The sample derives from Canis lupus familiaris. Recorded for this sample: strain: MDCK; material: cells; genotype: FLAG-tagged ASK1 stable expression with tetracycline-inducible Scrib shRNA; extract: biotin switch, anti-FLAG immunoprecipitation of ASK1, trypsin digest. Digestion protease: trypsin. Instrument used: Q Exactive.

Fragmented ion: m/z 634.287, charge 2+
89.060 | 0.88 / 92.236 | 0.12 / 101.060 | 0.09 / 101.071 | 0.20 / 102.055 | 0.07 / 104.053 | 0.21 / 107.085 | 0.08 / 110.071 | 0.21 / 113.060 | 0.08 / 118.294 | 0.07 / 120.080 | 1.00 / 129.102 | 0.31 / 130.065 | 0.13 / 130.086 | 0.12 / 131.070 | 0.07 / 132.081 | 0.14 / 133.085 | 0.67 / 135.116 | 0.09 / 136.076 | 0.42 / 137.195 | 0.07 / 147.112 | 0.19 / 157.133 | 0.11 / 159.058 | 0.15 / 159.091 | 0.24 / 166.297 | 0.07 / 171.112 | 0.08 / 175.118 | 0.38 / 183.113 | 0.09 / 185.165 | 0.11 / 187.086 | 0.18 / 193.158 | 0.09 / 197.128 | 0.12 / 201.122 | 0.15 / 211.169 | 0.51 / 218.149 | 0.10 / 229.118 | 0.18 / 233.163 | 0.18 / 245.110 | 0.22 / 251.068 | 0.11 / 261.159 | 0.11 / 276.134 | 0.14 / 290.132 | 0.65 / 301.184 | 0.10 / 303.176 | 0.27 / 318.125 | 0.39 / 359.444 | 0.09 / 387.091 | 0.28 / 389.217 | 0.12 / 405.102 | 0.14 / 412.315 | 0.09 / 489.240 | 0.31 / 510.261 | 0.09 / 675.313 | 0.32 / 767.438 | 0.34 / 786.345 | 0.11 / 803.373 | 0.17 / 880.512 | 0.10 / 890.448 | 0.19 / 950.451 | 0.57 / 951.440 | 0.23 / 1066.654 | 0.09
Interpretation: MWFQWGEQR [confident]
Modified residues: none; Elemental formula: C59H78N16O14S; Bonds covered: 6 of 8; Protein match: Surfeit locus protein 4 (SURF4, A0A8P0PG52); Taxon: Canis lupus; Stretches of unproven order: M1-W2, G6-E7
Fragment ions:
89.060 | 0.88 [unknown] / 92.236 | 0.12 [unknown] / 101.060 | 0.09 [unknown] / 101.071 | 0.20 [immonium Q] / 102.055 | 0.07 [immonium E] / 104.053 | 0.21 [immonium M] / 107.085 | 0.08 [unknown] / 110.071 | 0.21 [unknown] / 113.060 | 0.08 [unknown] / 118.294 | 0.07 [unknown] / 120.080 | 1.00 [immonium F] / 129.102 | 0.31 [unknown] / 130.065 | 0.13 [unknown] / 130.086 | 0.12 [unknown] / 131.070 | 0.07 [unknown] / 132.081 | 0.14 [unknown] / 133.085 | 0.67 [unknown] / 135.116 | 0.09 [unknown] / 136.076 | 0.42 [unknown] / 137.195 | 0.07 [unknown] / 147.112 | 0.19 [unknown] / 157.133 | 0.11 [unknown] / 159.058 | 0.15 [unknown] / 159.091 | 0.24 [immonium W] / 166.297 | 0.07 [unknown] / 171.112 | 0.08 [unknown] / 175.118 | 0.38 [y1] / 183.113 | 0.09 [unknown] / 185.165 | 0.11 [unknown] / 187.086 | 0.18 [unknown] / 193.158 | 0.09 [unknown] / 197.128 | 0.12 [unknown] / 201.122 | 0.15 [unknown] / 211.169 | 0.51 [unknown] / 218.149 | 0.10 [unknown] / 229.118 | 0.18 [unknown] / 233.163 | 0.18 [unknown] / 245.110 | 0.22 [unknown] / 251.068 | 0.11 [unknown] / 261.159 | 0.11 [unknown] / 276.134 | 0.14 [unknown] / 290.132 | 0.65 [a2] / 301.184 | 0.10 [unknown] / 303.176 | 0.27 [y2] / 318.125 | 0.39 [b2] / 359.444 | 0.09 [unknown] / 387.091 | 0.28 [unknown] / 389.217 | 0.12 [unknown] / 405.102 | 0.14 [unknown] / 412.315 | 0.09 [unknown] / 489.240 | 0.31 [y4] / 510.261 | 0.09 [unknown] / 675.313 | 0.32 [y5] / 767.438 | 0.34 [unknown] / 786.345 | 0.11 [y6-NH3] / 803.373 | 0.17 [y6] / 880.512 | 0.10 [unknown] / 890.448 | 0.19 [unknown] / 950.451 | 0.57 [y7] / 951.440 | 0.23 [unknown] / 1066.654 | 0.09 [unknown]